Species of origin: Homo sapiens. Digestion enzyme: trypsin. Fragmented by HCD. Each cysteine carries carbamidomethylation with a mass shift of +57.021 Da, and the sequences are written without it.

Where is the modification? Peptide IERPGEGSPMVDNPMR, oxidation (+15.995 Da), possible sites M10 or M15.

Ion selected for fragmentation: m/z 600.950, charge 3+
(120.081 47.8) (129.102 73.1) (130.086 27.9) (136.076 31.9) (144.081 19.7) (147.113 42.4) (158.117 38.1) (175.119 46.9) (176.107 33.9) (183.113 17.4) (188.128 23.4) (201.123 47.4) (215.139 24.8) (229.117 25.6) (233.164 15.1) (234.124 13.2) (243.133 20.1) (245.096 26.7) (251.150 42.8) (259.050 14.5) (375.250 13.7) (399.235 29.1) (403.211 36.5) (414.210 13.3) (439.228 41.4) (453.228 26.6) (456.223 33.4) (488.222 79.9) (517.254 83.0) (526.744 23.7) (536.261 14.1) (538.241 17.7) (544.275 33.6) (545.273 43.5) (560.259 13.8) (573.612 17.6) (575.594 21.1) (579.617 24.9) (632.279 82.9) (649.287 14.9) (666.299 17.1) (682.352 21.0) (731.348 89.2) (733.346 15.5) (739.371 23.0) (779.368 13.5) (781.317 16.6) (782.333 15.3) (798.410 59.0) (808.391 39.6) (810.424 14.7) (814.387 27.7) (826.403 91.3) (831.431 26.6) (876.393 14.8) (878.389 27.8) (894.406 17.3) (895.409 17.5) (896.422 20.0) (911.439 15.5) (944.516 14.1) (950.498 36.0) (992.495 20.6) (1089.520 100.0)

The observation of y3 at 403.211, y4 at 517.254 and y5 at 632.279 is consistent with M10 and inconsistent with M15. The modification is located at M10, i.e. IERPGEGSPM[Oxidation]VDNPMR.

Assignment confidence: 0.99
Annotated peaks: 175.119 [y1], 403.211 [y3], 517.254 [y4], 632.279 [y5], 731.348 [y6], 878.389 [y7], 488.222 [y8²⁺], 243.133 [b2], 399.235 [b3], 682.352 [b6], 739.371 [b7], 826.403 [b8], 814.387 [y7-CH4SO], 911.439 [y8-CH4SO], 456.223 [y8-CH4SO²⁺], 808.391 [b8-H2O], 453.228 [b9-H2O²⁺], 526.744 [b10-H2O²⁺], 215.139 [a2], 798.410 [a8], 579.617 [prec-CH4SO³⁺]